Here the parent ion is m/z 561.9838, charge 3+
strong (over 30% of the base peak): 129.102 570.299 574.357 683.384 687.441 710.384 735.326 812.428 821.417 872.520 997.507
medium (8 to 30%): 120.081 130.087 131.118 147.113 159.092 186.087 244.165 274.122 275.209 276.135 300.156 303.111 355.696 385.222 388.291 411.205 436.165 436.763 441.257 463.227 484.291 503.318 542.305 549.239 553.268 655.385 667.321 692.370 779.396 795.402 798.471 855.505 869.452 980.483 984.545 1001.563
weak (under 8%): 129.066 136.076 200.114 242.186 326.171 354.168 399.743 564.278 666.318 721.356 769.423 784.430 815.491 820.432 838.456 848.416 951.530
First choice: [Carbamyl]-RLQELEGQIADLKK (confidence 0.99)
Modified residues: carbamylation on the N-terminus
Molecular formula: C72H126N22O24
Theoretical neutral mass: 1682.9315 Da
Mass error: -1.2 ppm
Explained intensity: 60%
Backbone bonds with an ion: 12 of 13
Protein: Chromosome-associated kinesin KIF4A (KIF4A, O95239)
Taxon: Homo sapiens
Observed mass: 1682.930 Da
Fragment assignments:
mz,ion
129.102,y1-H2O
130.087,y1-NH3
147.113,y1
186.087,GQ internal
200.114,b1
242.186,LK internal
275.209,y2
300.156,LEG internal
388.291,y3
399.743,y7-NH3²⁺
436.763,y8²⁺
441.257,b3
503.318,y4
542.305,a4
553.268,b4-NH3
570.299,b4
574.357,y5
655.385,a5
683.384,b5
687.441,y6
769.423,b13²⁺
784.430,a6
795.402,b6-NH3
798.471,y7-NH3
812.428,b6
869.452,b7
872.520,y8
980.483,b8-NH3
984.545,y9-NH3
997.507,b8
1001.563,y9

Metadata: The sample is from Homo sapiens. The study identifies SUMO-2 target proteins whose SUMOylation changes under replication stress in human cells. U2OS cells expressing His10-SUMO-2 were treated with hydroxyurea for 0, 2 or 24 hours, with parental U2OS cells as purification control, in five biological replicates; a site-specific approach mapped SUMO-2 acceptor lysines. Proteolysis: trypsin. MS/MS fragmentation: HCD.